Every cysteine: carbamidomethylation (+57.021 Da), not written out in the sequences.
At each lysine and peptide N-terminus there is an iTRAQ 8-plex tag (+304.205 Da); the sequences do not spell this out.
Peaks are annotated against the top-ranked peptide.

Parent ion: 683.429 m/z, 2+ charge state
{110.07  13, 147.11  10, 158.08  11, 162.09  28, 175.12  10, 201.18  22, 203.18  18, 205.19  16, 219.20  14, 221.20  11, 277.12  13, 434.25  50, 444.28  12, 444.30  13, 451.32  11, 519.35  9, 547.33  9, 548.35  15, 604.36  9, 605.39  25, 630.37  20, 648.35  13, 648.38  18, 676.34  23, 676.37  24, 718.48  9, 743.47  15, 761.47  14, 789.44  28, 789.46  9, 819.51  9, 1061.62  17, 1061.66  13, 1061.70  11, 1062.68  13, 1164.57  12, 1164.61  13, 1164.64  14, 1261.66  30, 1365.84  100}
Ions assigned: 451.32 is y1+, 605.39 is y3+, 718.48 is y4+, 819.51 is y5+, 434.25 is b1+, 547.33 is b2+, 648.38 is b3+, 761.47 is b4+, 630.37 is b3-H2O+, 743.47 is b4-H2O+, 519.35 is a2+, 1365.84 is p+
Ranking:
* ELTIGPK, probability 99%
Calculated monoisotopic mass: 1364.8489 Da | Matched intensity: 40% | Backbone bonds with an ion: 5 of 6 | Species: Felis catus | Neutral mass: 1364.843 Da

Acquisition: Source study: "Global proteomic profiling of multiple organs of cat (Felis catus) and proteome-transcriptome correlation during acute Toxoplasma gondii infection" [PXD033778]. The biological source of the sample is Felis catus. Conditions of this sample: time: 7 days post-infection. Protease: trypsin. Recorded on TripleTOF 5600.